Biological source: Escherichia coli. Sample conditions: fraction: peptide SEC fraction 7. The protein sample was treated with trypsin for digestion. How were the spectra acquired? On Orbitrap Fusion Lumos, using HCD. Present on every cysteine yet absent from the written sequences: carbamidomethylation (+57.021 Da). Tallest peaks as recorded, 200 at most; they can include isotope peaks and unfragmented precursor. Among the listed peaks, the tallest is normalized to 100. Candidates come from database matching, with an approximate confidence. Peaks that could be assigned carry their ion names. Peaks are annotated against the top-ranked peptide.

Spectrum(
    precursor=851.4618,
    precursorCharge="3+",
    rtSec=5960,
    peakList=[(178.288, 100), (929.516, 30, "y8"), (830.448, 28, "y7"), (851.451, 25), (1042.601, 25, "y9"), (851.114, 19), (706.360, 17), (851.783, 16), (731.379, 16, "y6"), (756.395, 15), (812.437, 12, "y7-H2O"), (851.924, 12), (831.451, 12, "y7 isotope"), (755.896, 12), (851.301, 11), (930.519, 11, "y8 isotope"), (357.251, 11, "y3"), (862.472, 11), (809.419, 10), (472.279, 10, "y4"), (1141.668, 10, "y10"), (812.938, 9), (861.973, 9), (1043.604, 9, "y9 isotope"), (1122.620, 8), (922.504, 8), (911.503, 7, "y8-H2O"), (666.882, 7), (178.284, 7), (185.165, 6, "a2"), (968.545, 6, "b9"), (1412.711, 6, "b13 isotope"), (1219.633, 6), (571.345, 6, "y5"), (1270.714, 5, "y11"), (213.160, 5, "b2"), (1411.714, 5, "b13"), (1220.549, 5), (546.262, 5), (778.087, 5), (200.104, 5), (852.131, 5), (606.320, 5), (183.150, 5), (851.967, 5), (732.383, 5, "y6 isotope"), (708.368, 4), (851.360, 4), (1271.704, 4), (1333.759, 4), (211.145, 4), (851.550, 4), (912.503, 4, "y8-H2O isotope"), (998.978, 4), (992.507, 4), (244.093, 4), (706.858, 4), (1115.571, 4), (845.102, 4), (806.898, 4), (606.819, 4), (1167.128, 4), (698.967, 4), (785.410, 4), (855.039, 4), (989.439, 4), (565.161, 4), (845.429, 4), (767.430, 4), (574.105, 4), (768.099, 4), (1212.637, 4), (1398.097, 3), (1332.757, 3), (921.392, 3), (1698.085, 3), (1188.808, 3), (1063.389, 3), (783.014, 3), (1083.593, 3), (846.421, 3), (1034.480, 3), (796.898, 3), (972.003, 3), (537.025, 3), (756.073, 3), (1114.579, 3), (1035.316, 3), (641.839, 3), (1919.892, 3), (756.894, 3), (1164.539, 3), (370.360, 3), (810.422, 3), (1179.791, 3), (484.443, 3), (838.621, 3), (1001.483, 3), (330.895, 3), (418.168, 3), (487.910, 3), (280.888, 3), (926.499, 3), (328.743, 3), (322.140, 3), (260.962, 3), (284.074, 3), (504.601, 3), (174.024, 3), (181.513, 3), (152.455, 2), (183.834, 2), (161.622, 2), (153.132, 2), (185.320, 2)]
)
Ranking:
#1 IVNAENTLLNEAEVLVVCVDPLK [confident, 99%]
Mods: only the fixed ones | Calculated monoisotopic mass: 2551.3567 Da | Precursor error: +2.7 ppm | Share of listed intensity explained: 29% | Cleavages seen: 11 of 22 | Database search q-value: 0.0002 | Source protein: Acyl-CoA thioester hydrolase YbgC (ybgC, P0A8Z5) | Location: 96-118 | Protein's organism: Escherichia coli | Precursor neutral mass: 2551.364 Da | Stretches of unproven order: I1-V2, N3-L9, N10-A12, P21-K23